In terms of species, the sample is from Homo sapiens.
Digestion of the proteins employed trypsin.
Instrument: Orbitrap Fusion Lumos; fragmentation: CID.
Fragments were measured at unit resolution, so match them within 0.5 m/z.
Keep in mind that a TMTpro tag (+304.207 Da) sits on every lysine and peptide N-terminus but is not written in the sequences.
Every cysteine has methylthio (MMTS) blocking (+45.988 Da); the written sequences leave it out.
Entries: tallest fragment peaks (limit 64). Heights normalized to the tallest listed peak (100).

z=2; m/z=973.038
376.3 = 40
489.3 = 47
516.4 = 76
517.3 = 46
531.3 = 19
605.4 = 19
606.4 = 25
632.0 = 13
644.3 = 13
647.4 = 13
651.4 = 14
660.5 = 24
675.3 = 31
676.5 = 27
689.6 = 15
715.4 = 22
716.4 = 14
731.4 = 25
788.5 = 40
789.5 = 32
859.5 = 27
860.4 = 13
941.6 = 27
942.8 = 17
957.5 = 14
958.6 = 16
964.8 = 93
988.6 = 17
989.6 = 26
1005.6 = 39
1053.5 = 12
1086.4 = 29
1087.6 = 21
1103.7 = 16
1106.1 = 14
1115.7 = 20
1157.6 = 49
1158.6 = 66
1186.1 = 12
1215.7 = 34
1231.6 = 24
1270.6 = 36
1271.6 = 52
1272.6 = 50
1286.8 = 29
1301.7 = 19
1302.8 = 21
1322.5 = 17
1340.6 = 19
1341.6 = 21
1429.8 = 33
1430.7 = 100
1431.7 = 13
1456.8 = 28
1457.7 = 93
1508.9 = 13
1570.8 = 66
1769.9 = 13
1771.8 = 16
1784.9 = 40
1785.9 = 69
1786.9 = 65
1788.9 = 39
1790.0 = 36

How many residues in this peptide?
14 residues long.

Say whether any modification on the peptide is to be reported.
None to report.

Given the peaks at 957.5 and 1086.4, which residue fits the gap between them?
The gap amounts to 128.9; the matching residue is glutamate (E) at residue mass 129.0.

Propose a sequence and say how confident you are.
1. ALWLAENQAQPMLR 99%

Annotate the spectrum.
376.3: b1; 489.3: b2; 516.4: y4; 644.3: y5; 647.4: a3; 675.3: b3; 715.4: y6; 788.5: b4; 859.5: b5; 860.4: b5 M+1; 957.5: y8; 988.6: b6; 1086.4: y9; 1157.6: y10; 1270.6: y11; 1301.7: b9; 1429.8: b10; 1456.8: y12; 1508.9: b11-H2O

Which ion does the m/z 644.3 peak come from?
Identity of m/z 644.3: y5 - the last 5 residues (QPMLR), charge 1+.

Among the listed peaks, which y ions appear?
y4, y5, y6, y8, y9, y10, y11 and y12.

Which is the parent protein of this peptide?
Protein scribble homolog (SCRIB, Q14160), residues 384 to 397.